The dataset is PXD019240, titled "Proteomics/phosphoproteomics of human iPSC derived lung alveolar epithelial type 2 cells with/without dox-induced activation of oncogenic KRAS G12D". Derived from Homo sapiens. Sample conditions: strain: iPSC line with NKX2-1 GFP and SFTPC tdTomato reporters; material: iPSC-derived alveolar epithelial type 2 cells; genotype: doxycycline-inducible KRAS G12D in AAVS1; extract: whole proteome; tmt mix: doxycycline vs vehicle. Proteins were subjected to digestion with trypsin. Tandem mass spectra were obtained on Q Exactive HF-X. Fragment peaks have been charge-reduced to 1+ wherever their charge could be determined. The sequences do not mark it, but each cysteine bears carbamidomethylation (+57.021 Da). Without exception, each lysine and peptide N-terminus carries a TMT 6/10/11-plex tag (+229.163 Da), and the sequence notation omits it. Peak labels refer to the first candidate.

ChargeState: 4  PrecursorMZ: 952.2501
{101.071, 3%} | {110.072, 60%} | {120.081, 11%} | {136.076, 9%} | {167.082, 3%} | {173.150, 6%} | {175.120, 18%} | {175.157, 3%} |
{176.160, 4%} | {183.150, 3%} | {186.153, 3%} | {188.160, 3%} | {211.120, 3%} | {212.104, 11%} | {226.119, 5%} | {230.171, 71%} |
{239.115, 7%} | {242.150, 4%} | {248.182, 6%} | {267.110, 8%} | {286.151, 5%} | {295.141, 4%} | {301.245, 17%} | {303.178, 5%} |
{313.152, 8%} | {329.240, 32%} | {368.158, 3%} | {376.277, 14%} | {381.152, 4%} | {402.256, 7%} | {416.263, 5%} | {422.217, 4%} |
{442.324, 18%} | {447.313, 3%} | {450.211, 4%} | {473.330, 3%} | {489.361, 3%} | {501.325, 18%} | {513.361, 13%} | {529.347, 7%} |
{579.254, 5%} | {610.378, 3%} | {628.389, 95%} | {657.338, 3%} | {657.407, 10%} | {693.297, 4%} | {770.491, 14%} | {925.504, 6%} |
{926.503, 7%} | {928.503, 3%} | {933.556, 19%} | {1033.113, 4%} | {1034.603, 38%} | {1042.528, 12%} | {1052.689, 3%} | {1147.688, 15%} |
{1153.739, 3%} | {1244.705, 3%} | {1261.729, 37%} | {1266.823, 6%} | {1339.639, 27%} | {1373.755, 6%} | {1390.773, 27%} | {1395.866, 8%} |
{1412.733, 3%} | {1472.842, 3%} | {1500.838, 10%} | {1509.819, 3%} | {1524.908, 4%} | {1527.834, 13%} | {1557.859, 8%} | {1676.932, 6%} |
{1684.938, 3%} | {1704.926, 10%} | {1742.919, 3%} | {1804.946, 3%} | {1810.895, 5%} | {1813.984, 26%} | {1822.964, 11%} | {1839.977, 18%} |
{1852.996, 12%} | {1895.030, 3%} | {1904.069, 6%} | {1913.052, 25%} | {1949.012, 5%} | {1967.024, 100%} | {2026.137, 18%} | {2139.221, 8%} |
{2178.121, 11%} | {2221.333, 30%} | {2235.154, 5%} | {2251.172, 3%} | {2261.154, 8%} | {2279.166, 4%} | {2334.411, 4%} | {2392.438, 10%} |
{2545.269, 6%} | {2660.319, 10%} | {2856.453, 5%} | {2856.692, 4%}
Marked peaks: Imm-Q = 101.071, Imm-H = 110.072, Imm-F = 120.081, Imm-Y = 136.076, y1 = 175.120, int TH-CO = 211.120, int PN = 212.104, whole tag = 230.171, int TH = 239.115, int LQ = 242.150, int HE = 267.110, y2-NH3 = 286.151, int PNT-H2O = 295.141, a1 = 301.245, y2 = 303.178, int PNT = 313.152, b1 = 329.240, int THE = 368.158, int HEN = 381.152, y3 = 416.263, b2 = 442.324, int PNTH = 450.211, b3 = 513.361, y4 = 529.347, int PNTHE = 579.254, b4-H2O = 610.378, b4 = 628.389, y5 = 657.407, int PNTHEN = 693.297, y6 = 770.491, b13++ = 926.503, y7 = 933.556, y8 = 1034.603, b8 = 1042.528, y9 = 1147.688, y10-NH3 = 1244.705, y10 = 1261.729, y11-NH3 = 1373.755, y11 = 1390.773, a10 = 1472.842, b10 = 1500.838, y12-H2O = 1509.819, y12 = 1527.834, b11 = 1557.859, a12 = 1676.932, b12 = 1704.926, y14 = 1742.919, y15-NH3 = 1822.964, y15 = 1839.977, b14-H2O = 1949.012, b14 = 1967.024, b16 = 2178.121, a17 = 2251.172, b17-H2O = 2261.154, b17 = 2279.166, b19 = 2545.269
First choice: VLADPSDDTKGFFDPNTHENLTYLQLLQR
Chance of being right: 99%
Not ruled out: none found
Mods: only the fixed ones
Chemical formula: C165[13C]8H267N41[15N]2O53
Matched intensity: 72%
Backbone bonds with an ion: 24 of 28
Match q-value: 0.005
From protein: Epiplakin (EPPK1, P58107)
Location: 5043-5071
Species: Homo sapiens